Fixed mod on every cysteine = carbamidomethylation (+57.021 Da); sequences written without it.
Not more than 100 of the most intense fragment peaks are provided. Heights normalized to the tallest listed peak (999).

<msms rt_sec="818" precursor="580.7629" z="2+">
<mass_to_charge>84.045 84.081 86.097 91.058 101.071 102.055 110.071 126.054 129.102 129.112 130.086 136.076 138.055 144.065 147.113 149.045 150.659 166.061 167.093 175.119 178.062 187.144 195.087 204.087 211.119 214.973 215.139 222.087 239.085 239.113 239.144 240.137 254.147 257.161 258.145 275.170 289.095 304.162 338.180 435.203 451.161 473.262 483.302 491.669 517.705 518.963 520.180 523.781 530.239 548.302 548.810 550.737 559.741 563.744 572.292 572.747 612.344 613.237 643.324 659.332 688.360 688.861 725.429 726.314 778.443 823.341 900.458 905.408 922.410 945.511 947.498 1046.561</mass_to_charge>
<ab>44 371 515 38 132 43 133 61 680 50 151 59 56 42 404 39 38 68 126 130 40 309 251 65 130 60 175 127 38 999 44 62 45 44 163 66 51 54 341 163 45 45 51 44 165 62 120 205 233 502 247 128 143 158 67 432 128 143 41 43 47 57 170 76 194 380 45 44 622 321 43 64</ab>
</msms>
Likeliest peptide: THVCDICQK
Chance of being right: 99%
Modifications: only the fixed ones
Precursor error: -0.1 ppm
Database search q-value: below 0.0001
Source protein: C2H2-type domain-containing protein (100679365, A0A7M7GCC8)
Location: 542-550
Order taken from the database: C4-D5
Annotated peaks: 84.045 -> Imm-Q-NH3, 84.081 -> Imm-K-NH3, 86.097 -> Imm-L/I, 101.071 -> Imm-Q, 110.071 -> Imm-H, 129.102 -> y1-H2O, 130.086 -> y1-NH3, 147.113 -> y1, 211.119 -> a2, 239.113 -> b2, 257.161 -> y2-H2O, 258.145 -> y2-NH3, 275.170 -> y2, 338.180 -> b3, 435.203 -> y3, 530.239 -> y8++, 613.237 -> b5, 726.314 -> b6, 823.341 -> y6, 922.410 -> y7

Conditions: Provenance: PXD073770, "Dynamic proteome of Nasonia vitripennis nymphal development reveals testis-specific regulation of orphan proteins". The sample under study is from Nasonia vitripennis. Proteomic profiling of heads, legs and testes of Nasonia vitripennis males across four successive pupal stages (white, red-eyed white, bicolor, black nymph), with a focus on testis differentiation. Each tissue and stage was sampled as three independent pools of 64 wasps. Digestion of the proteins employed trypsin. The instrument used was Q Exactive HF.